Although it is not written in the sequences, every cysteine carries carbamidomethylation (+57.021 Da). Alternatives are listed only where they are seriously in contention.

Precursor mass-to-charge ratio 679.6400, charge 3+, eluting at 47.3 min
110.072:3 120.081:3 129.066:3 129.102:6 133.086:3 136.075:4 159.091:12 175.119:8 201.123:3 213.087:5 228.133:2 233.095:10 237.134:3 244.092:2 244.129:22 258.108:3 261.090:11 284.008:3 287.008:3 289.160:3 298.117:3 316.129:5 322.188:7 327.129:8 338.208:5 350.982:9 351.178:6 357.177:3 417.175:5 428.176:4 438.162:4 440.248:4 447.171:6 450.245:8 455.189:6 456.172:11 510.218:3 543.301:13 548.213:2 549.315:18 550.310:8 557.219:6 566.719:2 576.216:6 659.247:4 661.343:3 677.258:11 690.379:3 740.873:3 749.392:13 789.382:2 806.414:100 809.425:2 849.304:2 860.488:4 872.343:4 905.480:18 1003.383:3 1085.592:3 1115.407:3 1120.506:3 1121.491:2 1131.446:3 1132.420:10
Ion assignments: 175.119 (y1+) | 322.188 (y2+) | 450.245 (y3+) | 549.315 (y4+) | 749.392 (y6+) | 806.414 (y7+) | 905.480 (y8+) | 261.090 (b2+) | 447.171 (b3+) | 576.216 (b4+) | 677.258 (b5+) | 1003.383 (b8+) | 1132.420 (b9+) | 789.382 (y7-NH3+) | 659.247 (b5-H2O+) | 1115.407 (b9-NH3+) | 233.095 (a2+) | 548.213 (a4+) | 129.066 (internal GA) | 213.087 (internal PD) | 228.133 (internal VQ) | 244.092 (internal NQ[Deamidated]) | 258.108 (internal GAE) | 298.117 (internal EW-H2O) | 316.129 (internal EW) | 327.129 (internal PDN) | 357.177 (internal EVQ) | 417.175 (internal WET) | 428.176 (internal TPDN) | 456.172 (internal PDNQ[Deamidated]) | 120.081 (immonium F) | 159.091 (immonium W)
Proposed sequence: MEWETPDNQ[Deamidated]VGAEVQFR
Match confidence: high, 85%
Other candidates: MEWETPDN[Deamidated]QVGAEVQFR (very low, 10%)
The peaks do not settle the modification site.
Elemental formula: C88H129N23O31S
Monoisotopic mass: 2035.8946 Da
Intensity explained: 67%
Backbone bonds with an ion: 12 of 16
Organism: Homo sapiens
Precursor neutral mass: 2035.898 Da

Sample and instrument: The sample comes from Homo sapiens. Proteolysis was carried out with trypsin. Fragmentation = HCD.